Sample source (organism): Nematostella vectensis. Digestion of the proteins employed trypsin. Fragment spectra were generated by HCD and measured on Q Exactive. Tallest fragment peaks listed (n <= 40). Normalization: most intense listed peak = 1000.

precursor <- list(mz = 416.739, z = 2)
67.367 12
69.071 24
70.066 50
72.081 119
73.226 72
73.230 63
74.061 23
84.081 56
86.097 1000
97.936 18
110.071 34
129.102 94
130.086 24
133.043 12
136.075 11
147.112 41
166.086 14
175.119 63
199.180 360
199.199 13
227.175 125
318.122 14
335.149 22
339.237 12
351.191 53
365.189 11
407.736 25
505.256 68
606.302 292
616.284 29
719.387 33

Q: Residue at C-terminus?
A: The residue is arginine (R).

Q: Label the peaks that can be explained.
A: y1 +R 175.119; y2 +C[+57.0215] 335.149; y4 +GI 505.256; y5 +T 606.302; y6 +L 719.387; b2 +IL 227.175; y2-NH3 318.122; y6-H2O(2+) 351.191; a2 199.180; prec-H2O(2+) 407.736; imm(T) 74.061; imm(L/I) 86.097; imm(C(cam)) 133.043

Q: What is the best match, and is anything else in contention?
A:
  ILTGIC[+57.0215]R, probability 99%

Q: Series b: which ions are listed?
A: b2.

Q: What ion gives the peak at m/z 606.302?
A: m/z 606.302 is due to y5, that is, the last 5 residues (TGICR), charge 1+.

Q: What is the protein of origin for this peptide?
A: Small ribosomal subunit protein uS17 (NEMVEDRAFT_v1g239074, A7RL80), residues 70 to 76.

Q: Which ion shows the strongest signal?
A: The annotation at m/z 86.097 is imm(L/I), which stands for the immonium ion of leucine or isoleucine.